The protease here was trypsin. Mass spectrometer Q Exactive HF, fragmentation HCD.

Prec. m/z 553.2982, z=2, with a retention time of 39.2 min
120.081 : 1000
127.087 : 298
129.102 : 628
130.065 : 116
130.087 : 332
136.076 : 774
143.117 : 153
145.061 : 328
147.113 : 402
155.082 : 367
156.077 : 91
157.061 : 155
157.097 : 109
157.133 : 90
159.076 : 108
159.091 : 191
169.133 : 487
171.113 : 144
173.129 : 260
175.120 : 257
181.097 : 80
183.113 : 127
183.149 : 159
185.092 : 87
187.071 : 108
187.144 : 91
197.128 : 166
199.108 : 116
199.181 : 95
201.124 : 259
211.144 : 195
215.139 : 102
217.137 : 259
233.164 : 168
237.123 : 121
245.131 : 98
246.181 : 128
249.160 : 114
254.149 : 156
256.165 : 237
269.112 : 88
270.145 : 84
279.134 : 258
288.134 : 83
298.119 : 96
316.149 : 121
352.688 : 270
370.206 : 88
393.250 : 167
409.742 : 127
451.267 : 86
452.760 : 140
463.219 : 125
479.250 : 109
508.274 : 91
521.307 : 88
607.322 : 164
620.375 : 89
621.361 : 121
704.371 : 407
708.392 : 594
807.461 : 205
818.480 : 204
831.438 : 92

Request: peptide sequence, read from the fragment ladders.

Precursor at m/z 553.2982 and 2+, hence neutral mass 1104.582 Da.

With water plus a proton (19.018) as the starting point, the y ladder from the C-terminus reads:
y1 147.113: +128.095 = K
y2 246.181: +99.068 = V
y3 393.250: +147.069 = F
y4 508.274: +115.024 = D
y5 621.361: +113.087 = L/I
y6 708.392: +87.031 = S
y7 807.461: +99.069 = V
Final y -> MH+: 298.13 = a gap (residues unknown)

Result: [gap 298.13]VSLDFVK, incomplete where a mass is shown. Each L may be isoleucine.

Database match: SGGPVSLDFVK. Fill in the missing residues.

298.13 = SGGP (calculated 298.128)
Total: 1104.582 Da calculated, 1104.582 Da from the precursor.

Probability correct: 99%
Annotation: y1 147.11 | y2 246.18 | y3 393.25 | y4 508.27 | y5 621.36 | y6 708.39 | y7 807.46 | y8++ 452.76 | b2 145.06 | y1-H2O 129.10 | y1-NH3 130.09 | int(GPV) 254.15 | int(SLD) 316.15 | int(SLDF) 463.22 | F immonium 120.08